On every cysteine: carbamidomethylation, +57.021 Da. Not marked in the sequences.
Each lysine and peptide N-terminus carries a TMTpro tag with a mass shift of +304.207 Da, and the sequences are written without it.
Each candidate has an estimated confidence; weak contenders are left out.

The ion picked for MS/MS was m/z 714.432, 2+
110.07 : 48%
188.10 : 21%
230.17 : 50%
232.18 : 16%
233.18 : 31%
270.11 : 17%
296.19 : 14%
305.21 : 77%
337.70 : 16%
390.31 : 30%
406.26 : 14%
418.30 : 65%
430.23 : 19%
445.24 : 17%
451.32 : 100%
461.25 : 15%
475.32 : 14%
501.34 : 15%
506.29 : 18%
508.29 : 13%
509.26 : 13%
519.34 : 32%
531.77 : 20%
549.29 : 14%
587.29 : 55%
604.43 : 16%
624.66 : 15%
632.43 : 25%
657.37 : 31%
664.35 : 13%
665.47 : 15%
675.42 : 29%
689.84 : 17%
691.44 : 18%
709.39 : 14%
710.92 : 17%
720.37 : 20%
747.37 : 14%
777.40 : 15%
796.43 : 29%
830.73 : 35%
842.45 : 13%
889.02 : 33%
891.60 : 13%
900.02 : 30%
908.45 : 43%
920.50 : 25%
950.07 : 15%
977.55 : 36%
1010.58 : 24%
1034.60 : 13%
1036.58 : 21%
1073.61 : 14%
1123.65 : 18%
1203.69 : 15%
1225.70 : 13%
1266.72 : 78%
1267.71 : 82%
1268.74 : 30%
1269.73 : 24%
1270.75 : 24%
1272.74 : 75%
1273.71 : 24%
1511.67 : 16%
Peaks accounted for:
ion	m/z
y1	451.32
y3	709.39
y4	796.43
y6	1010.58
b1	418.30
b2	519.34
b3	632.43
b6	977.55
b2-H2O	501.34
a1	390.31
a3	604.43
Ranking: {"LTLSEEK": "60%", "LTLTEDK": "35%"}
The evidence is split between these peptides.
Neutral mass: 1426.849 Da

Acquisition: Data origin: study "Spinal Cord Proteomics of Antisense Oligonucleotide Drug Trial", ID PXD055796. The sample was obtained from Homo sapiens. Experimental condition: run type: fraction series; material: spinal cord tissue; extract: high-pH reversed-phase peptide fraction; fraction: 87. Protein cleavage by trypsin. Peptides were fragmented with HCD and the spectra were recorded on Orbitrap Astral.